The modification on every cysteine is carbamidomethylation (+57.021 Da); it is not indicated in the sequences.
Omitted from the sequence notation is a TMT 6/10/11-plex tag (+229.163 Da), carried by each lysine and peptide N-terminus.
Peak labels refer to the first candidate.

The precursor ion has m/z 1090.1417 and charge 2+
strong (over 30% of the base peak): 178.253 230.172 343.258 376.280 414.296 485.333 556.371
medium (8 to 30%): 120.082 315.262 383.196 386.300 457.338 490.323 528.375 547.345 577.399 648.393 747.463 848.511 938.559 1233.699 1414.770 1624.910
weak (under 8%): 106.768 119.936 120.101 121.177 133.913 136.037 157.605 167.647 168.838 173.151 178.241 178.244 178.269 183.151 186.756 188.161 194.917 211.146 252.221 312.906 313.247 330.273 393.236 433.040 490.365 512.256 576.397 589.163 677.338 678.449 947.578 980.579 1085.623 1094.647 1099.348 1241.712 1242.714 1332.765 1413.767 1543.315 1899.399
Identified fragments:
y(1)	376.28
y(2)	490.32
y(3)	547.35
y(4)	648.39
y(5)	747.46
y(6)	848.51
y(7)	947.58
y(8)	1094.65
y(9)	1241.71
y(11)	1413.77
b(1)	343.26
b(2)	414.30
b(3)	485.33
b(4)	556.37
b(8)	938.56
b(9)	1085.62
a(1)	315.26
a(2)	386.30
a(3)	457.34
a(4)	528.38
internal PL-CO	183.15
internal PL	211.15
internal PLGD	383.20
internal PLGDFF	677.34
immonium F	120.08
cleaved tag	230.17
y(9)+i	1242.71
Suggested sequence: LAAAPLGDFFVTVTGNK [99%]
Mods: only the fixed ones; Theoretical neutral mass: 2178.2454 Da; Mass error: +10.7 ppm; Share of listed intensity explained: 72%; Bonds covered: 14 of 16; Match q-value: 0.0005; Protein match: Adenosylhomocysteinase (ahcY, B8G010); Organism: Desulfitobacterium hafniense; Neutral mass: 2178.269 Da; Termini: one end was not made by the enzyme; Stretches of unproven order: P5-L6, G7-D8

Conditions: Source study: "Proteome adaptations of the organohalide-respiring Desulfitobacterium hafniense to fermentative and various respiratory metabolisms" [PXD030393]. organism=Desulfitobacterium hafniense DCB-2. Proteolysis was carried out with trypsin. The instrument was Orbitrap Fusion Lumos, and the fragmentation method was HCD.